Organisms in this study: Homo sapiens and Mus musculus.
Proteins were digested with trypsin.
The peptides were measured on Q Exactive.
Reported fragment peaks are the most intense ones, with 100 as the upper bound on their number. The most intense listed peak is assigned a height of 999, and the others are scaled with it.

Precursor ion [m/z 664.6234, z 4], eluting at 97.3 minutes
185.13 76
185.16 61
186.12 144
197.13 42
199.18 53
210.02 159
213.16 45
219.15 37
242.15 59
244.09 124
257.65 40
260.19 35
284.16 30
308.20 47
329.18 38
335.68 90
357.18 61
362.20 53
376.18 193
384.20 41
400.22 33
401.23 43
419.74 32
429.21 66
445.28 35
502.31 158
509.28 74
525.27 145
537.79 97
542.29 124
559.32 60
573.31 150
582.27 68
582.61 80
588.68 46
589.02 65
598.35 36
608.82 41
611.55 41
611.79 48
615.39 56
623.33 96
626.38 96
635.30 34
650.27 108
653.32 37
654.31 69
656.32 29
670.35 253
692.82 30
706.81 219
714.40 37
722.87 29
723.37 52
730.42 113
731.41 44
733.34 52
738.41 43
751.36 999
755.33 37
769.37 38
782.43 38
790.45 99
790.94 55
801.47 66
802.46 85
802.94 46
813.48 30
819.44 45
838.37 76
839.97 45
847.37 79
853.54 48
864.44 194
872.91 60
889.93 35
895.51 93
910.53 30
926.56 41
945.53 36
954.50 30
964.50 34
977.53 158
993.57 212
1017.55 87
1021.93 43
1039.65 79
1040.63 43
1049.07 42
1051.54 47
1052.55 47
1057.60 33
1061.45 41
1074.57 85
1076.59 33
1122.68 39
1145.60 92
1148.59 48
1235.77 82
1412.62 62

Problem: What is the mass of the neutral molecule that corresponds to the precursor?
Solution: The neutral mass is 2654.464 Da, from (m/z − 1.00728) × 4.

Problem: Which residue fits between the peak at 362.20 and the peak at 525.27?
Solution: Spacing 163.07 -> tyrosine (Y), residue mass 163.06.

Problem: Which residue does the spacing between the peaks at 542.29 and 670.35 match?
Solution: Gap 128.06: glutamine (Q), residue mass 128.06.

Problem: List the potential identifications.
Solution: GKGGEIQPVSVKVGDKVLLPEYGGTK
Certainty: firm

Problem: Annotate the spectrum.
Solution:
* 362.20 = y4+
* 525.27 = y5+
* 654.31 = y6+
* 751.36 = y7+
* 376.18 = y7++
* 864.44 = y8+
* 977.53 = y9+
* 1076.59 = y10+
* 738.41 = y14++
* 802.46 = y15++
* 895.51 = y17++
* 993.57 = y19++
* 1057.60 = y20++
* 186.12 = b2+
* 429.21 = b5+
* 542.29 = b6+
* 670.35 = b7+
* 335.68 = b7++
* 384.20 = b8++
* 790.45 = b16++
* 839.97 = b17++
* 733.34 = y7-H2O+
* 1049.07 = y20-NH3++
* 653.32 = b7-NH3+
* 185.16 = internal VL-CO
* 197.13 = internal PV
* 213.16 = internal VL
* 242.15 = internal IQ
* 244.09 = internal GGE
* 284.16 = internal PVS
* 357.18 = internal GGEI
* 400.22 = internal KVGD

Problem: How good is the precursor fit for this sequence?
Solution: The m/z should be 664.6234 in theory, so the error is +0.1 ppm.

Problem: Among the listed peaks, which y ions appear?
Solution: y4, y5, y6, y7, y8, y9, y10, y14, y15, y17, y19 and y20.

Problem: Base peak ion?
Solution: It is y7+ at m/z 751.36: the last 7 residues (PEYGGTK), charge 1+.

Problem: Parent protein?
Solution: 10 kDa heat shock protein, mitochondrial (HSPE1, P61604, Homo sapiens), residues 55 to 80.